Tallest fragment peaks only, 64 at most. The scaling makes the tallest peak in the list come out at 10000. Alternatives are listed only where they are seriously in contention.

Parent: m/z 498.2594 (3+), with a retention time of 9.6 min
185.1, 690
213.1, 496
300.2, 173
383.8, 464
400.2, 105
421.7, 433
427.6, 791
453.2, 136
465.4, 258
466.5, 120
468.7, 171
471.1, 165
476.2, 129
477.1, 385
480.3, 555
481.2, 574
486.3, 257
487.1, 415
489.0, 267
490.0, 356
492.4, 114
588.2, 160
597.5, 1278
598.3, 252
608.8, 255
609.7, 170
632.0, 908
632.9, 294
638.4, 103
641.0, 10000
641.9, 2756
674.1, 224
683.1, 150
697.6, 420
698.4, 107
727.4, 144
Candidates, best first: {"VISPSKDGATM(+15.99)KDK": 0.90}
Modified residues: oxidation on M11
Calculated monoisotopic mass: 1491.7603 Da
Matched intensity: 55%
Backbone bonds with an ion: 4 of 13
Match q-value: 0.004
Precursor neutral mass: 1491.756 Da
Order not fixed by the main ion series: P4-D13
Fragment assignments:
213.1: b2
597.5: y11^2
632.0: y12-H2O^2
641.0: y12^2
674.1: b13^2
697.6: y13^2

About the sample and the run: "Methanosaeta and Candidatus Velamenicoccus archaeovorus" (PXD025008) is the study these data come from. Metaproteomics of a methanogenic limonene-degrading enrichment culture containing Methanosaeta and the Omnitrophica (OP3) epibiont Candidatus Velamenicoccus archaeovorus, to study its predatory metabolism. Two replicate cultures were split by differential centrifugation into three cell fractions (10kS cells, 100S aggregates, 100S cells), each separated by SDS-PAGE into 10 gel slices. Recorded for this sample: run type: fraction series; organism: Methanosaeta and Candidatus Velamenicoccus archaeovorus (enrichment culture); material: cells; medium: methanogenic medium with limonene as carbon source; fraction: gel slice 02. Digest: trypsin. Spectra from LTQ Orbitrap Velos, fragmentation method CID. Low-resolution MS/MS; allow 0.5 m/z on fragment masses.